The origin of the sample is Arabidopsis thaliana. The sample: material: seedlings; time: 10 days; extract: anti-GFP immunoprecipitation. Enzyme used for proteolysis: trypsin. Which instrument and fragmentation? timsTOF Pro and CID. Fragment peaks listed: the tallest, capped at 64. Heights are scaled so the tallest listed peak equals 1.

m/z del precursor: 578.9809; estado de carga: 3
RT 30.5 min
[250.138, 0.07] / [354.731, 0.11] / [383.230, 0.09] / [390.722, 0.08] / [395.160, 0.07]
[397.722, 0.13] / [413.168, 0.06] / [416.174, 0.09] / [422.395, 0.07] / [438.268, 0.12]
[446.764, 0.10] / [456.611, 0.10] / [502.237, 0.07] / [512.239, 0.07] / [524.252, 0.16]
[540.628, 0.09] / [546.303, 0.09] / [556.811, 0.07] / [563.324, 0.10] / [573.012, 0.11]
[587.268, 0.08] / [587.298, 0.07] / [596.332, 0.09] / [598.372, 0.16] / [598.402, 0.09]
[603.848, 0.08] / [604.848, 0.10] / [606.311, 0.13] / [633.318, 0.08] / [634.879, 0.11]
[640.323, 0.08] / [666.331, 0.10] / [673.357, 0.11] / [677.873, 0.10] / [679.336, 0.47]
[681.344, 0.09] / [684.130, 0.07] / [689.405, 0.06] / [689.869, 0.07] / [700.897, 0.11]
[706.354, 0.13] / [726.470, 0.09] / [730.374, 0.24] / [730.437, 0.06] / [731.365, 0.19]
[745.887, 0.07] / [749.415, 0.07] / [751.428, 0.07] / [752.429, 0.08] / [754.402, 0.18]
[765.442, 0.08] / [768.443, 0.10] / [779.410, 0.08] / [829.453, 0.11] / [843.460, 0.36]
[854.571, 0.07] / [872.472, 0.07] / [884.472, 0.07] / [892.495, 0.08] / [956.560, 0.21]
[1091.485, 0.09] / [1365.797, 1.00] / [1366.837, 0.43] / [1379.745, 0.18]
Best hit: VKEGDHIIIGQC[Carbamidomethyl]RPL - 0.50; else VKEGDHLIIGQC[Carbamidomethyl]RPL - 0.50
Explained peaks for the first candidate: 673.357 y5; 730.374 y6; 843.460 y7; 956.560 y8; 603.848 y10++; 689.869 y12++; 754.402 y13++; 666.331 b6; 779.410 b7; 892.495 b8; 745.887 y13-NH3++; 512.239 b5-NH3